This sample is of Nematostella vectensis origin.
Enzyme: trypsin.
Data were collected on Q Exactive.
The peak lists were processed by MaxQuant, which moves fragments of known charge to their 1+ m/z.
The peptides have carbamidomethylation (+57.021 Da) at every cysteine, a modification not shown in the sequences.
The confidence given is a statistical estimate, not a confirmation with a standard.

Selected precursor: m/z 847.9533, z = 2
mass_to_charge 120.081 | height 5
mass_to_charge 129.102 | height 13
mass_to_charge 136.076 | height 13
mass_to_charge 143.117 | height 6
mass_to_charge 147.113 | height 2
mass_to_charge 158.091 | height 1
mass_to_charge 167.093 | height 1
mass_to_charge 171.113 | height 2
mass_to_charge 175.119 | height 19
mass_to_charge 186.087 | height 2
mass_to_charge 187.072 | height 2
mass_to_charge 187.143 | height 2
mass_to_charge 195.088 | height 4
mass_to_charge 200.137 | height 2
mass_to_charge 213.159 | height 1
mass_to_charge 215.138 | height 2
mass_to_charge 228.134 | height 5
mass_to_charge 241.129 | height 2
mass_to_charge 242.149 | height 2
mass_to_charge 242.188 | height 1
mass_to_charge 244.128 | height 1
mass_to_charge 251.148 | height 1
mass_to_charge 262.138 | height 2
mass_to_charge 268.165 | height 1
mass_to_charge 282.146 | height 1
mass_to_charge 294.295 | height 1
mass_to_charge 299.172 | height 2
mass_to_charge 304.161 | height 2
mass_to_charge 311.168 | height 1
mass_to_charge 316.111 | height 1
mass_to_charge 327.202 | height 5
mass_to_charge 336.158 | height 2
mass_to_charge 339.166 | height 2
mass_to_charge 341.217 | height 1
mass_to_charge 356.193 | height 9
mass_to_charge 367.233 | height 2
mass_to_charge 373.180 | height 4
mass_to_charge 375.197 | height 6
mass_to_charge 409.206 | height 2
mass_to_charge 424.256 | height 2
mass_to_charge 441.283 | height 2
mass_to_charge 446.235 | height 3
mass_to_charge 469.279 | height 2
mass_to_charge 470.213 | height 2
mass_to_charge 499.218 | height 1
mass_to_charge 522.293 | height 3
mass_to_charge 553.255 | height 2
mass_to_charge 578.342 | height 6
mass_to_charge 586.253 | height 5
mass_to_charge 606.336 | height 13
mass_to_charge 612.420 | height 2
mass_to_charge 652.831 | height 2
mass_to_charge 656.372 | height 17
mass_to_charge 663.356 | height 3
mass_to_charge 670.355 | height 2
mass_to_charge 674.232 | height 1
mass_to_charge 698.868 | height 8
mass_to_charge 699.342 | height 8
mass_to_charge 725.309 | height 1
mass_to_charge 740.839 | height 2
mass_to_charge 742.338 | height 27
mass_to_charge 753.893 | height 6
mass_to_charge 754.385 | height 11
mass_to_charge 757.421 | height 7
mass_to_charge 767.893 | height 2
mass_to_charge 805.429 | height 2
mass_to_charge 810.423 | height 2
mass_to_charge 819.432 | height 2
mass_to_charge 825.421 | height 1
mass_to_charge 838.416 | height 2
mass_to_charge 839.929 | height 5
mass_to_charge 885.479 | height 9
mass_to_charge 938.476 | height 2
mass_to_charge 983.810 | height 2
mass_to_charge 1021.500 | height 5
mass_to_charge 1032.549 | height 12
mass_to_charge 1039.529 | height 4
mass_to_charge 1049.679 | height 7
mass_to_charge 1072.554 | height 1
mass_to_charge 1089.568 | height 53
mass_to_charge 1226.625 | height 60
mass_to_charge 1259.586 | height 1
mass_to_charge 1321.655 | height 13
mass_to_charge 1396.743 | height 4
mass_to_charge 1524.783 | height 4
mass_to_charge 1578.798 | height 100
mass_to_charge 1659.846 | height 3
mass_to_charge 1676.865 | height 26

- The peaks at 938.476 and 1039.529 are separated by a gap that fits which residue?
  Taking the difference yields 101.053, in agreement with threonine (T), residue mass 101.048.

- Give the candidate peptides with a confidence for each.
  GLQGLHGFQTPLAAER
Reliability: near certain, 99%

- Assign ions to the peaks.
  1226.625 = y11, 1089.568 = y10, 175.119 = y1, 656.372 = y6, 606.336 = b6, 1032.549 = y9, 754.385 = y14-NH3++, 885.479 = y8, 356.193 = b4, 698.868 = y13++, 757.421 = y7, 578.342 = a6, 753.893 = y14-H2O++, 375.197 = y3, 143.117 = a2, 120.081 = imm F, 1396.743 = y13, 1039.529 = b10, 1524.783 = y14, 195.088 = int. HG, 663.356 = b7, 446.235 = y4, 441.283 = a5, 242.149 = int. LQ, 469.279 = b5, 171.113 = b2, 299.172 = b3, 810.423 = b8, 186.087 = int. QG, 938.476 = b9, 339.166 = b4-NH3, 304.161 = y2, 819.432 = y15++, 470.213 = int. HGFQ, 670.355 = y12++, 158.091 = y1-NH3, 1072.554 = y10-NH3, 251.148 = int. LH, 282.146 = b3-NH3, 167.093 = int. HG-CO

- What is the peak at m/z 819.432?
  The m/z 819.432 peak is y15++, meaning the last 15 residues (LQGLHGFQTPLAAER), charge 2+.